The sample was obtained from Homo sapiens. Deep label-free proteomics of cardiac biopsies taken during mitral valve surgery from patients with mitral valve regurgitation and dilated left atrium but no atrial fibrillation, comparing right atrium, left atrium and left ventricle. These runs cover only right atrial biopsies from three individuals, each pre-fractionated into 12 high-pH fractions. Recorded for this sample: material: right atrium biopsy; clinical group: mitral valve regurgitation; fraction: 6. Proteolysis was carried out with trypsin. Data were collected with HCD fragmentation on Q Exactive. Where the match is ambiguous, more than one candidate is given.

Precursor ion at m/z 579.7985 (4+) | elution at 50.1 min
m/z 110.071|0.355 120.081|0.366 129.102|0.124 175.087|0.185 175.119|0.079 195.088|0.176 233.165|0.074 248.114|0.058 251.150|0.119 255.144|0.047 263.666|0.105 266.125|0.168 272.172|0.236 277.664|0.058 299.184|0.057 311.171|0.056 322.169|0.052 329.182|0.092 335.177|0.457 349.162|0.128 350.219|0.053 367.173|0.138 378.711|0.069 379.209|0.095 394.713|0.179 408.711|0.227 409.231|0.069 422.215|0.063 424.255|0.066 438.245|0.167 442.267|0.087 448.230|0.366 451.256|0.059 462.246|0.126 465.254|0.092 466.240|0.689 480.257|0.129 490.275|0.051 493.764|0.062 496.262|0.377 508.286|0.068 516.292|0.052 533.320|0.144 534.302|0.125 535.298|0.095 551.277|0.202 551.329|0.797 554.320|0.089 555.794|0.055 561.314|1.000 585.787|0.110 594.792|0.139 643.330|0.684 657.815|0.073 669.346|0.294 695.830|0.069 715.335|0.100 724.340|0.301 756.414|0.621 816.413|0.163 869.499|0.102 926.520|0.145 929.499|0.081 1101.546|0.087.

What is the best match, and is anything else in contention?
{"IRFHDFLGDSW[Oxidation]GILFSHPR": 0.90}

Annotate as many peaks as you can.
110.071 imm(H)
120.081 imm(F)
175.119 y1
255.144 y2-NH3
272.172 y2
277.664 b4^2
322.169 y5^2
335.177 b5^2
378.711 y6^2
408.711 b6^2
409.231 y3
465.254 b7^2
493.764 b8^2
496.262 y4
551.277 b9^2
554.320 b4
555.794 y9-H2O^2
585.787 b10-H2O^2
594.792 b10^2
643.330 y5
669.346 b5
695.830 b11^2
715.335 b12-H2O^2
724.340 b12^2
756.414 y6
816.413 b6
869.499 y7
926.520 y8
929.499 b7
1101.546 b9